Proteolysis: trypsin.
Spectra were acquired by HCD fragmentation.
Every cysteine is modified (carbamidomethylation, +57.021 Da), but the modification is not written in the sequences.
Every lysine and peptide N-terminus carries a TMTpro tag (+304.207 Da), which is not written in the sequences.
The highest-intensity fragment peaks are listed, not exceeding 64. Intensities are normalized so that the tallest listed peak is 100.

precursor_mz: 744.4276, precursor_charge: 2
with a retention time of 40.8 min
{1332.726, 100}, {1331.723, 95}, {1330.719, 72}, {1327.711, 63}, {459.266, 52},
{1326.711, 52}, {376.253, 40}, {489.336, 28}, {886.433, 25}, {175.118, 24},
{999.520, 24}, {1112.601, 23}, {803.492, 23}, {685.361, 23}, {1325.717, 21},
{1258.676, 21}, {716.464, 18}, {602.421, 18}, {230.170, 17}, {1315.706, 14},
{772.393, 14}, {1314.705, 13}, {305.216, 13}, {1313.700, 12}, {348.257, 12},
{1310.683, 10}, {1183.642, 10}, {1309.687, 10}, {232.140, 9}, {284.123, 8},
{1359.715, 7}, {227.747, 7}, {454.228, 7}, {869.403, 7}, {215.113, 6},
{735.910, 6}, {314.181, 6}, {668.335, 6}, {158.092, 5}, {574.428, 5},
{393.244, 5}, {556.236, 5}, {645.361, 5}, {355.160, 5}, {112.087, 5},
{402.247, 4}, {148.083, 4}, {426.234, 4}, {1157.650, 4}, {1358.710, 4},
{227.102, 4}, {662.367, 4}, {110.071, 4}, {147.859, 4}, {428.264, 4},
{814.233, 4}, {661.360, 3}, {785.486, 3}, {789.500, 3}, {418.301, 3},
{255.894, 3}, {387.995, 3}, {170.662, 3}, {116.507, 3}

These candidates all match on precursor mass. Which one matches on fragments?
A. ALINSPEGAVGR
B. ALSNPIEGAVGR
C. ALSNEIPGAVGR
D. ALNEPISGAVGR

A, ALINSPEGAVGR.

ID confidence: firm
Matched peaks: y5 at 459.266; b1 at 376.253; b2 at 489.336; y9 at 886.433; y1 at 175.118; y10 at 999.520; y11 at 1112.601; b5 at 803.492; y7 at 685.361; b4 at 716.464; b3 at 602.421; y8 at 772.393; cleaved tag at 305.216; a1 at 348.257; y2 at 232.140; internal PEG at 284.123; internal PEGAV at 454.228; y9-17 at 869.403; y2-17 at 215.113; precursor-17^2 at 735.910; y3-17 at 314.181; y7-17 at 668.335; y1-17 at 158.092; a3 at 574.428; internal PEGA at 355.160; imm R-17 at 112.087; y4 at 402.247; b9 at 1157.650; b5-18 at 785.486